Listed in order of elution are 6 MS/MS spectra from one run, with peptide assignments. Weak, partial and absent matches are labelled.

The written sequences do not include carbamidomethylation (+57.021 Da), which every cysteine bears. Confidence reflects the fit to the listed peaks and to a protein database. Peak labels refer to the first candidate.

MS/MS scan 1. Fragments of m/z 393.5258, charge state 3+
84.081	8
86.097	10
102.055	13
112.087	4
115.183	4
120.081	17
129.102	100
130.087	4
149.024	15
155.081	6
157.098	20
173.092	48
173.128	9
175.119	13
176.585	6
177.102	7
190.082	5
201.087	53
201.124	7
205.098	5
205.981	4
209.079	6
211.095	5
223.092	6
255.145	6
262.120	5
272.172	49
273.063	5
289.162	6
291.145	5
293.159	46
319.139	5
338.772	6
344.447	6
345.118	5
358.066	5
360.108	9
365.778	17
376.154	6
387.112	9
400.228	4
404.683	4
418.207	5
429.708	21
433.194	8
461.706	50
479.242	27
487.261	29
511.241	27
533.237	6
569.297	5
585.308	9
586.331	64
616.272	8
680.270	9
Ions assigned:
* 175.119 = y(1) +R
* 289.162 = y(2) +N
* 418.207 = y(3) +E
* 533.237 = y(4) +D
* 680.270 = y(5) +M[Oxidation]
* 404.683 = y(6)^2 +K
* 433.194 = y(7)^2 +G
* 461.706 = y(8)^2 +G
* 511.241 = y(9)^2 +V
* 157.098 = b(2) +GV
* 616.272 = y(5)-CH4SO
* 429.708 = y(8)-CH4SO^2
* 479.242 = y(9)-CH4SO^2
* 129.102 = a(2)
* 84.081 = immonium K-NH3
* 102.055 = immonium E
* 112.087 = immonium R-NH3
Proposed peptide: GVVGGKM[Oxidation]DENR at M+1
How sure: 99%
Explained intensity: 39%
Organism: Mus musculus

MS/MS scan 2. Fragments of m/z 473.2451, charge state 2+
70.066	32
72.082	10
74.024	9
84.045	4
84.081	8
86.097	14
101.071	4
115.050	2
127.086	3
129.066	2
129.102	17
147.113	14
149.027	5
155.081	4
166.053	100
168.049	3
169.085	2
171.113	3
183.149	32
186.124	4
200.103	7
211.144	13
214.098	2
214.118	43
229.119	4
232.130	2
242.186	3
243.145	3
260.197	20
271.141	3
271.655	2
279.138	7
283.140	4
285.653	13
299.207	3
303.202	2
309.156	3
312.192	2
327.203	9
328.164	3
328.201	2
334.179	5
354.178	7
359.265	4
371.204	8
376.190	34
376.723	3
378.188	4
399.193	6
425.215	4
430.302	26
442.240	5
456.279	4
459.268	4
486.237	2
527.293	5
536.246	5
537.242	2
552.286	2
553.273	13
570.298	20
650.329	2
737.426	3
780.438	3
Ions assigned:
* 166.053 = y(1) +M[Oxidation]
* 279.138 = y(2) +I
* 376.190 = y(3) +P
* 243.145 = b(2) +[Carbamyl]-KA
* 371.204 = b(3) +Q
* 442.240 = b(4) +A
* 570.298 = b(5) +Q
* 285.653 = b(5)^2
* 334.179 = b(6)^2 +P
* 780.438 = b(7) +I
* 312.192 = y(3)-CH4SO
* 486.237 = y(4)-H2O
* 354.178 = b(3)-NH3
* 425.215 = b(4)-NH3
* 552.286 = b(5)-H2O
* 553.273 = b(5)-NH3
* 650.329 = b(6)-NH3
* 183.149 = internal-PI-CO
* 200.103 = internal-AQ
* 211.144 = internal-PI
* 271.141 = internal-AQA
* 328.164 = internal-QAQ
* 70.066 = immonium P
* 84.045 = immonium Q-NH3
* 84.081 = immonium K-NH3
* 86.097 = immonium L/I
* 101.071 = immonium Q
Proposed peptide: [Carbamyl]-KAQAQPIM[Oxidation]
How sure: 80%

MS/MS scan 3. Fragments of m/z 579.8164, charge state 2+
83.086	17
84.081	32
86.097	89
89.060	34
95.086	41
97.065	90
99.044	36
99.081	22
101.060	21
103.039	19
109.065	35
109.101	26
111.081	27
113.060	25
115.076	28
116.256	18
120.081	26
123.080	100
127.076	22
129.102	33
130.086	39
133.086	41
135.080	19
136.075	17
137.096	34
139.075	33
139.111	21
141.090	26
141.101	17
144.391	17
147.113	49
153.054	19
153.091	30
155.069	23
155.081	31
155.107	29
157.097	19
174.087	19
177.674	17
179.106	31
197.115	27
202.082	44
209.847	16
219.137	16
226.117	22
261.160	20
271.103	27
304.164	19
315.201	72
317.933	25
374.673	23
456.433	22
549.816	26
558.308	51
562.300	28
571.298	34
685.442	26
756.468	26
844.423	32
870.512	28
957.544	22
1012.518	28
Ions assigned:
* 147.113 = y(1) +K
* 315.201 = y(3) +PA
* 756.468 = y(7)
* 870.512 = y(8) +N
* 957.544 = y(9) +S
* 202.082 = b(2) +[Carbamyl]-GT
* 844.423 = b(8)
* 1012.518 = b(10) +PA
* 129.102 = y(1)-H2O
* 130.086 = y(1)-NH3
* 271.103 = b(3)-H2O
* 174.087 = a(2)
* 571.298 = p-NH3^2
* 84.081 = immonium K-NH3
* 86.097 = immonium L/I
Proposed peptide: [Carbamyl]-GTSNATRIPAK
How sure: 60%

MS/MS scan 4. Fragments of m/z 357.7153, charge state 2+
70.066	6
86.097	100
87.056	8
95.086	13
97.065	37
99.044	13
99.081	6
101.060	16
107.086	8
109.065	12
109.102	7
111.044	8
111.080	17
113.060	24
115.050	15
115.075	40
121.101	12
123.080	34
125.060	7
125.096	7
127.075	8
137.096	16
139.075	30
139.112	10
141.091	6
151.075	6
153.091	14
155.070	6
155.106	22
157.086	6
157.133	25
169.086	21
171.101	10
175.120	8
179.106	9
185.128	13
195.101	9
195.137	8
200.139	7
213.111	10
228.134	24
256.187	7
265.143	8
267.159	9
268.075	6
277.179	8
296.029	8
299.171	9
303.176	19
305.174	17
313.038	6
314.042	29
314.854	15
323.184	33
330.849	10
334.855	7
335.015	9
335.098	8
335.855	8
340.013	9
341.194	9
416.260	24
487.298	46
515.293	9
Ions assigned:
* 175.120 = y(1) +R
* 303.176 = y(3) +AG
* 416.260 = y(4) +I
* 487.298 = y(5) +A
* 115.050 = b(1) +[Carbamyl]-A
* 228.134 = b(2) +I
* 299.171 = b(3) +A
* 87.056 = a(1)
* 200.139 = a(2)
* 86.097 = immonium L/I
Proposed peptide: [Carbamyl]-AIAIAGR
How sure: 80%

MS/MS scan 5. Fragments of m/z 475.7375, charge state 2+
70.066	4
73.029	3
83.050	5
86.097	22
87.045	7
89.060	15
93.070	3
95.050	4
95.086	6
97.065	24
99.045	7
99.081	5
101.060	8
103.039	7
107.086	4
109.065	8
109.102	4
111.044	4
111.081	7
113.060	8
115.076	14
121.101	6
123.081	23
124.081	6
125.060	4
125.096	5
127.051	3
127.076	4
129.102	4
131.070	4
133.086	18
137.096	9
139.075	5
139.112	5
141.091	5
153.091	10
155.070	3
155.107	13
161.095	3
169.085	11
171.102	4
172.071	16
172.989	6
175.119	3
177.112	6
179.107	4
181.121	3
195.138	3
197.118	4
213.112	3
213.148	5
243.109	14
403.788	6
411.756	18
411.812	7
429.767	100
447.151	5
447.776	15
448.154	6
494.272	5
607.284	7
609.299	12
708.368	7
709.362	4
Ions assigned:
* 175.119 = y(1) +R
* 494.272 = y(4) +FTA
* 609.299 = y(5) +D
* 708.368 = y(6) +V
* 172.071 = b(2) +[Carbamyl]-GA
* 243.109 = b(3) +A
Proposed peptide: [Carbamyl]-GAAVDFTAR
How sure: 35%

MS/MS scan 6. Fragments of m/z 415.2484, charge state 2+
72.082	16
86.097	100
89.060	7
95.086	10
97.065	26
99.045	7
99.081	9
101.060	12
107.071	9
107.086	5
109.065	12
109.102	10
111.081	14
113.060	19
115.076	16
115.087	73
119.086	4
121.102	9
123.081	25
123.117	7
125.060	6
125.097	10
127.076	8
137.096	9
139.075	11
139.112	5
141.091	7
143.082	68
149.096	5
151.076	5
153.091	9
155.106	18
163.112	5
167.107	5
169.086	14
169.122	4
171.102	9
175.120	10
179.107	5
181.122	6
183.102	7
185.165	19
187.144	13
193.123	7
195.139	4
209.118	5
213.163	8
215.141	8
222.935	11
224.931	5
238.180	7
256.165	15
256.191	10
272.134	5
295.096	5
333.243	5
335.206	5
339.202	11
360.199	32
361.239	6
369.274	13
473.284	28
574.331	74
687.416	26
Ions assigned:
* 175.120 = y(1) +R
* 360.199 = y(3) +AN
* 473.284 = y(4) +I
* 574.331 = y(5) +T
* 687.416 = y(6) +I
* 143.082 = b(1) +[Carbamyl]-V
* 256.165 = b(2) +I
* 272.134 = y(2)-NH3
* 335.206 = y(6)-H2O^2
* 339.202 = b(3)-H2O
* 115.087 = a(1)
* 187.144 = internal-IT-CO
* 215.141 = internal-IT
* 72.082 = immonium V
* 86.097 = immonium L/I
Proposed peptide: [Carbamyl]-VITIANR
How sure: 85%
Explained intensity: 52%
Organism: Mus musculus

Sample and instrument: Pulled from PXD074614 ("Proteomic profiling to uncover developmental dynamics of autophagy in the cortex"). Biological source: Mus musculus. Sample conditions: material: cortical synaptosomes; genotype: wild type; time: postnatal day 5. The sample was digested using trypsin. Recorded on Q Exactive.